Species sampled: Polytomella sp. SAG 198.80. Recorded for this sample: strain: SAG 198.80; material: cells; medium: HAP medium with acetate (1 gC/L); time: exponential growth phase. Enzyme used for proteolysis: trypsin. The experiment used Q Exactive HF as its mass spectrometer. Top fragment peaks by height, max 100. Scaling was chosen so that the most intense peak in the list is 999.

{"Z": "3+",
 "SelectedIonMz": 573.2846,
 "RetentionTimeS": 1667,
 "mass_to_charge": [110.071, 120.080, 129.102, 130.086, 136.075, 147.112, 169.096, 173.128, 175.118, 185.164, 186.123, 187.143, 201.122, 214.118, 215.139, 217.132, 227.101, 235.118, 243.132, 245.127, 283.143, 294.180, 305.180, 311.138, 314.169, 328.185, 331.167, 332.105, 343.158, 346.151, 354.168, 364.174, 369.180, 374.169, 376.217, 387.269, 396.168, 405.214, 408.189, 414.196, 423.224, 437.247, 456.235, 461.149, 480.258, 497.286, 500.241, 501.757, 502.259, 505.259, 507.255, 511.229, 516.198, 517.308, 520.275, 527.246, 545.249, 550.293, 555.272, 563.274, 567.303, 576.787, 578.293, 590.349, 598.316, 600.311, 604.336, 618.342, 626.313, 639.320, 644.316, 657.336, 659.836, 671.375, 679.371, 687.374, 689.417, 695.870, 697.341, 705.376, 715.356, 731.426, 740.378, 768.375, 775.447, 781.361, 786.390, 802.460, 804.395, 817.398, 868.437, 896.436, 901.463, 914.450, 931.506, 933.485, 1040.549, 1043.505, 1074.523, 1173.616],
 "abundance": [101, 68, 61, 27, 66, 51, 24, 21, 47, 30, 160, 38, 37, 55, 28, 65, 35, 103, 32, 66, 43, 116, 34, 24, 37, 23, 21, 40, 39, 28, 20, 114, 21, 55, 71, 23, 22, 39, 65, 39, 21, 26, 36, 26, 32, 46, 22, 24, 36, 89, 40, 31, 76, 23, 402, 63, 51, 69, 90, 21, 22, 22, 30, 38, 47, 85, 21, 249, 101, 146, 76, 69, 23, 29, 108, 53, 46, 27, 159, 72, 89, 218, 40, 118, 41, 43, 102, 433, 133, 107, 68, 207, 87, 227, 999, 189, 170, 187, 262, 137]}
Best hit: HPFYVAAQFHPEFK (0.99)
Formula: C85H112N20O19; Precursor mass error: -5.4 ppm; Protein: CTP synthase (PPAR00522_LOCUS21650, A0A7S0VQB1); Precursor neutral mass: 1716.832 Da
Peaks accounted for: 520.275 [y4] | 1074.523 [y9] | 914.450 [b8] | 896.436 [b8-18] | 1043.505 [b9-18] | 697.341 [b6-18] | 639.320 [y5-18] | 804.395 [y6] | 768.375 [b7-18] | 294.180 [y2] | 364.174 [b3-18] | 235.118 [b2] | 786.390 [b7] | 626.313 [b5-18] | 110.071 [imm(H)] | 715.356 [b6] | 644.316 [b5] | 657.336 [y5] | 120.080 [imm(F)] | 136.075 [imm(Y)] | 408.189 [internal PFY] | 129.102 [y1-18] | 374.169 [internal PEF] | 147.112 [y1] | 545.249 [b4] | 507.255 [internal PFYV] | 405.214 [y3-18] | 511.229 [internal FHPE] | 578.293 [y10-18^2] | 130.086 [y1-17] | 659.836 [y11-18^2] | 423.224 [y3]
Probably mixed in: NVEAILEASAK (2+, m/z 572.81): 214.118 [b2] | 305.180 [y3] | 343.158 [b3] | 376.217 [y4] | 414.196 [b4] | 505.259 [y5] | 618.342 [y6] | 731.426 [y7] | 802.460 [y8] | 931.506 [y9]